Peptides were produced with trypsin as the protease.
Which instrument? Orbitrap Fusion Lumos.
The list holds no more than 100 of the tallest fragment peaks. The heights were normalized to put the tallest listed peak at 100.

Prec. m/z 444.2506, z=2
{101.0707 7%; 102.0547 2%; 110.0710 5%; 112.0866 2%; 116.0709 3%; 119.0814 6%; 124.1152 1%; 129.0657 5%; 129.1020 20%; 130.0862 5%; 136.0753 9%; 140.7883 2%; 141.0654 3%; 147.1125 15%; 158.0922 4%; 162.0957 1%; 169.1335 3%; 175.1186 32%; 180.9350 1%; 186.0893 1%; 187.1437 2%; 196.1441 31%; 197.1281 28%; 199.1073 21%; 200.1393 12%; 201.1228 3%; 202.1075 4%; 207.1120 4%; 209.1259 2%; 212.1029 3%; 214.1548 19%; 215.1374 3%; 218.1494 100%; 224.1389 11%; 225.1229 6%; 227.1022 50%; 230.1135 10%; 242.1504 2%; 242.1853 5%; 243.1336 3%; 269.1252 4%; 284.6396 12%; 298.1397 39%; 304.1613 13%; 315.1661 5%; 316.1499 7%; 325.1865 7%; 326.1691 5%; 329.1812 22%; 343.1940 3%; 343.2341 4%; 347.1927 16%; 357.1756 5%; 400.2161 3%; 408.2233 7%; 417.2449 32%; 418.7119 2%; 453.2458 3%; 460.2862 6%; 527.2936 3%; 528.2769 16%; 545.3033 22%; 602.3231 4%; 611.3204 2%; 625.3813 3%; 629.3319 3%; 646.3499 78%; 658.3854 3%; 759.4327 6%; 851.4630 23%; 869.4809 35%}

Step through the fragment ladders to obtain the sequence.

Charge 2+ and m/z 444.2506 put the neutral mass of the precursor at 886.487 Da.

y-ion series, C-terminus onward, starting at 19.018 (water plus a proton):
y1 175.1186: +156.1008 = R
y2 304.1613: +129.0427 = E
y3 417.2449: +113.0836 = L/I
y4 545.3033: +128.0584 = Q
y5 646.3499: +101.0466 = T
y6 759.4327: +113.0828 = L/I
The whole peptide (MH+) lies 128.06 above the last y ion, matching Q

b-ion ladder, read starting at the N-terminus, from a single proton (1.007):
b2 242.1504: +241.1431 = a gap consistent with L/I + Q
b3 343.1940: +101.0436 = T

The matched peptide is QLTQLER, calculated mass 886.487 Da. Telling L from I takes more than these masses.

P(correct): 0.99
Annotated peaks: 646.3499 y(5); 417.2449 y(3); 175.1186 y(1); 545.3033 y(4); 214.1548 a(2); 528.2769 y(4)-NH3; 304.1613 y(2); 224.1389 b(2)-H2O; 325.1865 b(3)-H2O; 101.0707 a(1); 225.1229 b(2)-NH3; 759.4327 y(6); 326.1691 b(3)-NH3; 315.1661 y(5)-NH3++; 158.0922 y(1)-NH3; 453.2458 b(4)-H2O; 527.2936 y(4)-H2O; 400.2161 y(3)-NH3; 343.1940 b(3); 102.0547 imm. E; 242.1504 b(2); 112.0866 imm. R-NH3